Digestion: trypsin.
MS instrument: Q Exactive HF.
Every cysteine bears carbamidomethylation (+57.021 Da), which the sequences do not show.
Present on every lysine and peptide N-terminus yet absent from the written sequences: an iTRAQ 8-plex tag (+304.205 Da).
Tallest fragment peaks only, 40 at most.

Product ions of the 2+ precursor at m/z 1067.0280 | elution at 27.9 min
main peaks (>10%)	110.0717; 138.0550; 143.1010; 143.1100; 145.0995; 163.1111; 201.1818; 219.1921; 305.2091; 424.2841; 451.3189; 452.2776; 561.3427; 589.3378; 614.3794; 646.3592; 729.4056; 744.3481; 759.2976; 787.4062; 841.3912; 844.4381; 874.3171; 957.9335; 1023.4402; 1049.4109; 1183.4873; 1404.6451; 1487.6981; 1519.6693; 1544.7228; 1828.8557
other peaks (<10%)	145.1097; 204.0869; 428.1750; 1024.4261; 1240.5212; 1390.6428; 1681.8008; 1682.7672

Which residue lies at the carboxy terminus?
Lysine, symbol K.

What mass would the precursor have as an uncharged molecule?
Multiplying (m/z − 1.00728) by 2 gives a neutral mass of 2132.041 Da.

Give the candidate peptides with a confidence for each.
FHGPPTTCSN[Deamidated]DYK
Confidence: 99%
Next best: none found

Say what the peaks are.
110.0717	H immonium
305.2091	tag ion
424.2841	a1
451.3189	y1
452.2776	b1
561.3427	a2
589.3378	b2
614.3794	y2
646.3592	b3
729.4056	y3
744.3481	y10^2
841.3912	y12^2
844.4381	y4
1390.6428	y9
1404.6451	b10
1487.6981	y10
1519.6693	b11
1544.7228	y11
1681.8008	y12
1682.7672	b12